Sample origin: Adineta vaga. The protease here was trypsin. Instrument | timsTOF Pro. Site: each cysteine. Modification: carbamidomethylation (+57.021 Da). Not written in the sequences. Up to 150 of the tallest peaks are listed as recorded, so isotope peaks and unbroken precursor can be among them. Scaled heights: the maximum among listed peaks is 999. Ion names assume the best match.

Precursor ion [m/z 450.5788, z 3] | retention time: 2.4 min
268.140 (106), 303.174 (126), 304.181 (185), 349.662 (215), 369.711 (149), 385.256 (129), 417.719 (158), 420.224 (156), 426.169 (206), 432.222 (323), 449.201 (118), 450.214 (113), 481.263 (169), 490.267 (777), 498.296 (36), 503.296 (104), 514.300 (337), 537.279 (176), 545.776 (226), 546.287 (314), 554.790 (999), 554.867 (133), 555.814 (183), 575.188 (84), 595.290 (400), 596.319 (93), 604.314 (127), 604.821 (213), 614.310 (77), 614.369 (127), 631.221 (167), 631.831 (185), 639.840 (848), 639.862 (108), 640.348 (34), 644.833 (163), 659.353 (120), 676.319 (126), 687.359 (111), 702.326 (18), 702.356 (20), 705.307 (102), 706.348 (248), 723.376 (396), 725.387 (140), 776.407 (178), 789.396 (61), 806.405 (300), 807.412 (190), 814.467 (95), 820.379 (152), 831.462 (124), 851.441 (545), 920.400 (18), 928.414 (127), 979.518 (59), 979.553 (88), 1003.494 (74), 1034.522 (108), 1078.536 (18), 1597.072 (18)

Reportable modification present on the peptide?
Negative.

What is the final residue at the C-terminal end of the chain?
Arginine (R)

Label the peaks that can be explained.
303.174: y2 +QR; 432.222: y3 +E; 595.290: y4 +Y; 723.376: y5 +K; 851.441: y6 +Q; 979.518: y7 +K; 490.267: y7^2; 554.790: y8^2 +E; 604.314: y9^2 +V; 639.840: y10^2 +A; 706.348: y5-NH3; 481.263: y7-H2O^2; 545.776: y8-H2O^2; 546.287: y8-NH3^2; 369.711: b7-NH3^2; 385.256: int KQK; 420.224: int QKY; 514.300: int EKQK

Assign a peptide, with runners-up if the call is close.
AAVEKQKYEQR
Confidence: very strong, 99%

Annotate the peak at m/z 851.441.
At m/z 851.441: y6, corresponding to the last 6 residues (QKYEQR), charge 1+.